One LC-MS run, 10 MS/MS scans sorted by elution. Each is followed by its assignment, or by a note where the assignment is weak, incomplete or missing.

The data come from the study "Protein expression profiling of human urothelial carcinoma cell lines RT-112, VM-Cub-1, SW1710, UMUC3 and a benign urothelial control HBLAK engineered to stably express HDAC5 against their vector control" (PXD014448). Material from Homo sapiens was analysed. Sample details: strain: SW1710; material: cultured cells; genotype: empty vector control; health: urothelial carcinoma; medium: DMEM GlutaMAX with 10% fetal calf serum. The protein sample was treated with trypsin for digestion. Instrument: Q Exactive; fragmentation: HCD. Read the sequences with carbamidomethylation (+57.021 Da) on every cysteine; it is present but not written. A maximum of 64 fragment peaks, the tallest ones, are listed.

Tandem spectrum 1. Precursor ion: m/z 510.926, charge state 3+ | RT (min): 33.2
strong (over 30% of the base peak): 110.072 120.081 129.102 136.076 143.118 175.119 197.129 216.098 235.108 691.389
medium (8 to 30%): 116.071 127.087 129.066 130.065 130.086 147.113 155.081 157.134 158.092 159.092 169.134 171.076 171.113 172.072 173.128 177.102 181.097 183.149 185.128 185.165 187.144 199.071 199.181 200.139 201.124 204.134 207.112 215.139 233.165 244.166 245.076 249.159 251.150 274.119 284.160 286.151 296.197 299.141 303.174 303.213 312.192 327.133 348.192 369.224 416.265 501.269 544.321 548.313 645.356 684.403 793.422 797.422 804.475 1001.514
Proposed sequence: VSDEVGFGLEHVSR (55%)
What each peak is:
110.072	H immonium
120.081	F immonium
158.092	y1-NH3
175.119	y1
501.269	y9^2
797.422	y7
1001.514	y9

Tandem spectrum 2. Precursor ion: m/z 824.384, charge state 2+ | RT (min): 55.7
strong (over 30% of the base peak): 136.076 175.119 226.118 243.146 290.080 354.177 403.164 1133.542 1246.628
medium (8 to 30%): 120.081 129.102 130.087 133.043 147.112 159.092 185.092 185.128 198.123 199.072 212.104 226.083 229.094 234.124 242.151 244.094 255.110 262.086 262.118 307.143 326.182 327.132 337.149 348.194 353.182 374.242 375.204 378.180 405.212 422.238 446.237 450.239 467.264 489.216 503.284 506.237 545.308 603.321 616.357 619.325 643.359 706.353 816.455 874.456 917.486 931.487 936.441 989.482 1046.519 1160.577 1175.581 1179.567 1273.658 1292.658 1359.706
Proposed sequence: QTNEWDEEIENLK (90%)
Explained intensity: 11% | Backbone bonds with an ion: 5 of 12 | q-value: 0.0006
What each peak is:
129.102	y1-H2O
130.087	y1-NH3
147.112	y1
159.092	W immonium
212.104	b2-H2O
327.132	b3-NH3
374.242	y3
503.284	y4
874.456	y7
989.482	y8

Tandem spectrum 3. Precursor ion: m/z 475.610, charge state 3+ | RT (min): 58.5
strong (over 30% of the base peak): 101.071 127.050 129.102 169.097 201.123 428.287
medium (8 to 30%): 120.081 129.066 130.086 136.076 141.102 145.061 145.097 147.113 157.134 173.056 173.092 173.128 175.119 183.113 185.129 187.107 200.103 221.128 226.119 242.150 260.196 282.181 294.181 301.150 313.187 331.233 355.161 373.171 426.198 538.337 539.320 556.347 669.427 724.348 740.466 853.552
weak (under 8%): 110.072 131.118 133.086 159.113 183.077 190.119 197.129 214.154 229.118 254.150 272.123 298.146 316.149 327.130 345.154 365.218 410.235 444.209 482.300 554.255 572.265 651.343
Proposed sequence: GDVTAQIALQPALK (99%)
Explained intensity: 50% | Backbone bonds with an ion: 12 of 13 | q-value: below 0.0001
What each peak is:
101.071	Q immonium
129.102	y1-H2O
130.086	y1-NH3
145.061	a2
147.113	y1
173.056	b2
260.196	y2
272.123	b3
282.181	int(PAL)
301.150	int(TAQ)
313.187	int(AQI)
316.149	int(DVT)
331.233	y3
355.161	b4-H2O
373.171	b4
426.198	b5-H2O
428.287	y4
444.209	b5
539.320	y5-NH3
554.255	b6-H2O
556.347	y5
572.265	b6
669.427	y6
740.466	y7
853.552	y8

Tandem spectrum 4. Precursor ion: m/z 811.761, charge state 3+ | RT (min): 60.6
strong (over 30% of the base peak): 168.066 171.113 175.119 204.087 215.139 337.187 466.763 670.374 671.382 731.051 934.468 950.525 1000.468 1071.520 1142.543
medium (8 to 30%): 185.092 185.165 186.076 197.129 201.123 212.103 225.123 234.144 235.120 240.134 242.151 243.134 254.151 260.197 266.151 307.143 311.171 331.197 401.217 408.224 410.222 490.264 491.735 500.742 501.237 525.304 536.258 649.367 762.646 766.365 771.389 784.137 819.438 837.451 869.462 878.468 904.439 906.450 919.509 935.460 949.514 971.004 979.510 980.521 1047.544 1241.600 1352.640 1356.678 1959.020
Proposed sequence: ELPPAAAIGATSLVAAPHSSSSSPSK (90%)
Explained intensity: 36% | Backbone bonds with an ion: 8 of 25 | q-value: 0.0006
What each peak is:
215.139	a2
225.123	b2-H2O
234.144	y2
240.134	int(PAA)
242.151	int(AIG)
243.134	b2
266.151	int(PPA)
311.171	int(PAAA)
331.197	y3
337.187	int(PPAA)
408.224	int(PPAAA)
490.264	b5-H2O
491.735	y10-H2O^2
500.742	y10^2
536.258	y11^2
731.051	y24^3
1000.468	y10
1047.544	y23^2
1142.543	y12
1241.600	y13

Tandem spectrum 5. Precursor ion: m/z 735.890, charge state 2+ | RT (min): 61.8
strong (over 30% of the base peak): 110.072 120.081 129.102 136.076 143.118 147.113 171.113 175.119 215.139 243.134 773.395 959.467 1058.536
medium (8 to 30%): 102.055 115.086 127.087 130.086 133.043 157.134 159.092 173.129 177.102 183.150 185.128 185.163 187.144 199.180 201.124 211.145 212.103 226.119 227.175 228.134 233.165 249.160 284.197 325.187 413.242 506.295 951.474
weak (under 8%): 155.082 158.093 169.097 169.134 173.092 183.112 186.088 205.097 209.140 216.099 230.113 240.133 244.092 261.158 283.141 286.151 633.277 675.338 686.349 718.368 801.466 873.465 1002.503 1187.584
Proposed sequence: GILEVWSTQQGPR (99%)
Explained intensity: 29% | Backbone bonds with an ion: 7 of 12 | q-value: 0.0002
What each peak is:
102.055	E immonium
143.118	a2
158.093	y1-NH3
159.092	W immonium
171.113	b2
175.119	y1
283.141	int(QGP)
284.197	b3
413.242	b4
686.349	y6
773.395	y7
959.467	y8
1058.536	y9
1187.584	y10

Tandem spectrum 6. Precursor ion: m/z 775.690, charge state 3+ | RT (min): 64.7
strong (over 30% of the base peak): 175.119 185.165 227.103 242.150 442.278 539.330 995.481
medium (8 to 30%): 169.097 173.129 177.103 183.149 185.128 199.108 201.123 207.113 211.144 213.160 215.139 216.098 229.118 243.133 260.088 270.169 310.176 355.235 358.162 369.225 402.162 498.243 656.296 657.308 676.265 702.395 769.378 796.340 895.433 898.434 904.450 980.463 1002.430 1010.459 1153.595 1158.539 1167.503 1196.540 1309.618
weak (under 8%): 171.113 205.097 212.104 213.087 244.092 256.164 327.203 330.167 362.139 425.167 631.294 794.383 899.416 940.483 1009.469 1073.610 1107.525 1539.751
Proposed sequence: HNPPDDIGSSFYPELGSYSSR (90%)
Explained intensity: 25% | Backbone bonds with an ion: 7 of 20 | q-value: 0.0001
What each peak is:
175.119	y1
425.167	int(PPDD)
498.243	y9^2
656.296	y6
676.265	b6
769.378	y7
898.434	y8
995.481	y9
1002.430	b10-H2O
1158.539	y10
1167.503	b11

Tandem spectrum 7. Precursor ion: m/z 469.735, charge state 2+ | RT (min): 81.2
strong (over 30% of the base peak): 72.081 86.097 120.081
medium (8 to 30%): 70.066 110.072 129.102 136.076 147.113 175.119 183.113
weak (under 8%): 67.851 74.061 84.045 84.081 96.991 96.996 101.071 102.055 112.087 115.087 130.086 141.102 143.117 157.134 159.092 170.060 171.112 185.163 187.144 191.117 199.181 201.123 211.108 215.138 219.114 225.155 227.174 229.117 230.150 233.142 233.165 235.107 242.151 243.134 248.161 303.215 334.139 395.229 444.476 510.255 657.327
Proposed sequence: (pyro)-QVAFDFTK (99%)
Explained intensity: 45% | Backbone bonds with an ion: 6 of 7 | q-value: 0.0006
What each peak is:
72.081	V immonium
74.061	T immonium
84.045	a1
84.081	K-NH3 immonium
101.071	Q immonium
120.081	F immonium
129.102	y1-H2O
130.086	y1-NH3
147.113	y1
183.113	a2
211.108	b2
230.150	y2-H2O
248.161	y2
334.139	int(AFD)
395.229	y3
510.255	y4
657.327	y5

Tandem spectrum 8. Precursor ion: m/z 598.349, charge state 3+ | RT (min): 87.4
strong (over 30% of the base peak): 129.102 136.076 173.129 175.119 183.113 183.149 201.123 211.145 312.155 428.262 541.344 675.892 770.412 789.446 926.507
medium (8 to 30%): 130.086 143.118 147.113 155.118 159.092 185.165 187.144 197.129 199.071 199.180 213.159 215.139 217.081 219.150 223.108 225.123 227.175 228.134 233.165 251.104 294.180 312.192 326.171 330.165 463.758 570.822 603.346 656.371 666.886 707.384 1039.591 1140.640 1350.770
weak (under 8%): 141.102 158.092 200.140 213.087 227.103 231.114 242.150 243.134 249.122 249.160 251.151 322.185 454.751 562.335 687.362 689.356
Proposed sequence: LSEIPLTLHSVSELVR (90%)
Explained intensity: 43% | Backbone bonds with an ion: 9 of 15 | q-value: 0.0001
What each peak is:
158.092	y1-NH3
173.129	a2
175.119	y1
183.113	b2-H2O
201.123	b2
294.180	int(PLT-H2O)
312.155	b3-H2O
312.192	int(PLT)
330.165	b3
454.751	y8-H2O^2
463.758	y8^2
562.335	int(PLTLH)
570.822	y10^2
603.346	y5
666.886	y12-H2O^2
675.892	y12^2
789.446	y7
926.507	y8
1039.591	y9
1140.640	y10
1350.770	y12

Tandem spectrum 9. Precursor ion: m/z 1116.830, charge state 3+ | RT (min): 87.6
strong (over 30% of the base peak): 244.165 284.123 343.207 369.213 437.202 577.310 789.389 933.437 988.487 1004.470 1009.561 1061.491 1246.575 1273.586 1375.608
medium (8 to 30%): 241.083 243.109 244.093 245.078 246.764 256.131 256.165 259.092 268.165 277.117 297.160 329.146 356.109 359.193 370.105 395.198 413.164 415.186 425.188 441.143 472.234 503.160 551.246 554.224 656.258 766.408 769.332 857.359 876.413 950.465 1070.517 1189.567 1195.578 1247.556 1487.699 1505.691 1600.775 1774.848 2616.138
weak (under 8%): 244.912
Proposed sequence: ILAPGEEENLEFEEDEEEGGAGAGSPDSFPAR (90%)
Explained intensity: 53% | Backbone bonds with an ion: 11 of 31 | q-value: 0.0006
What each peak is:
241.083	int(EE-H2O)
243.109	int(GGAG)
244.093	int(EN)
245.078	int(ED)
259.092	int(EE)
277.117	int(EF)
284.123	int(PGE)
343.207	y3
395.198	y7^2
413.164	int(PGEE)
503.160	int(EEDE)
577.310	y5
789.389	y7
876.413	y8
933.437	y9
1004.470	y10
1061.491	y11
1189.567	y13
1195.578	b11
1246.575	y14
1375.608	y15

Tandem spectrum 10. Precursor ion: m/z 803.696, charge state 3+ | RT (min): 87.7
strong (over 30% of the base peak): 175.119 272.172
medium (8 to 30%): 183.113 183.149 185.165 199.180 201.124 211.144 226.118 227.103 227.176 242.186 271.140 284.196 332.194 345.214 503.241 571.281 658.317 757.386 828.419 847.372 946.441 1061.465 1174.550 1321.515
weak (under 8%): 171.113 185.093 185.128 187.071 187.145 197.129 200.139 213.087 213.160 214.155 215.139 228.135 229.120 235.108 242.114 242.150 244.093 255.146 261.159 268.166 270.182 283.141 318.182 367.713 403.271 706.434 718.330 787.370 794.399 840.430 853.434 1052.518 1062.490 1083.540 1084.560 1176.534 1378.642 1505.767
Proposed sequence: AGVSCCELAEEDFLAVSPSDPR (90%)
Explained intensity: 33% | Backbone bonds with an ion: 8 of 21 | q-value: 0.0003
What each peak is:
175.119	y1
200.139	a3
228.135	b3
255.146	y2-NH3
272.172	y2
284.196	int(LAV)
571.281	y5
658.317	y6
757.386	y7
828.419	y8
1321.515	b12